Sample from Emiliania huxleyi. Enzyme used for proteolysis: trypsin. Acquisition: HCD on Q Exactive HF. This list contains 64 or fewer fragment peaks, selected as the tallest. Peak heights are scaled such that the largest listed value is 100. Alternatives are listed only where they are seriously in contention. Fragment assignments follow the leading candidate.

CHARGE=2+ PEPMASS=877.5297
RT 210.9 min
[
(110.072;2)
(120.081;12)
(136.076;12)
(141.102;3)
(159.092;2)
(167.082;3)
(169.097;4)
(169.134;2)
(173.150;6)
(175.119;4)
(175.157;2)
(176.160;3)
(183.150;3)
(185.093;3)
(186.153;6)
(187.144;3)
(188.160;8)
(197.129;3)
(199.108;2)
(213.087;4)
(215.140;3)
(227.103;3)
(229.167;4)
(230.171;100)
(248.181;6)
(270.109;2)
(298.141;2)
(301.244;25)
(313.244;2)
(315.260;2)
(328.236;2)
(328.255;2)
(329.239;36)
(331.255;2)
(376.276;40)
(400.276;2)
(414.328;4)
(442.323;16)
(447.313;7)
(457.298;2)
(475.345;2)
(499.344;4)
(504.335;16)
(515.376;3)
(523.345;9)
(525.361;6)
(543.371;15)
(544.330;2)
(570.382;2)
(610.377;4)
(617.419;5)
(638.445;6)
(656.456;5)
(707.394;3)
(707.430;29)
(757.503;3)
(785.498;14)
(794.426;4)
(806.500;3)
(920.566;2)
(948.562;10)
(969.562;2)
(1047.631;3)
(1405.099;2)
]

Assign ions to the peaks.
| m/z | ion |
|---|---|
| 376.28 | y1 |
| 523.35 | y2 |
| 610.38 | y3 |
| 707.43 | y4 |
| 806.50 | y5 |
| 969.56 | y6 |
| 329.24 | b1 |
| 442.32 | b2 |
| 543.37 | b3 |
| 656.46 | b4 |
| 785.50 | b5 |
| 948.56 | b6 |
| 1047.63 | b7 |
| 525.36 | b3-H2O |
| 638.45 | b4-H2O |
| 301.24 | a1 |
| 414.33 | a2 |
| 515.38 | a3 |
| 757.50 | a5 |
| 920.57 | a6 |
| 167.08 | PS-H2O internal |
| 169.13 | VP-CO internal |
| 185.09 | PS internal |
| 187.14 | LT-CO internal |
| 197.13 | VP internal |
| 215.14 | LT internal |
| 120.08 | immonium F |
| 136.08 | immonium Y |
| 230.17 | cleaved tag |

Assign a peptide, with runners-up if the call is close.
(tmt)-VLTLEYVPSFK(tmt)
Probability: 99%
Other possibilities: nothing close

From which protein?
ABC1 atypical kinase-like domain-containing protein (EHUX00137_LOCUS11883, A0A7S3S1E4), residues 414 to 424 (other genes whose proteins hold it: 1).

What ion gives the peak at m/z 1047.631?
The peak at m/z 1047.631 comes from b7, that is, the first 7 residues (VLTLEYV), charge 1+.

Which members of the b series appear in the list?
b1, b2, b3, b4, b5, b6 and b7.

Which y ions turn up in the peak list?
y1, y2, y3, y4, y5 and y6.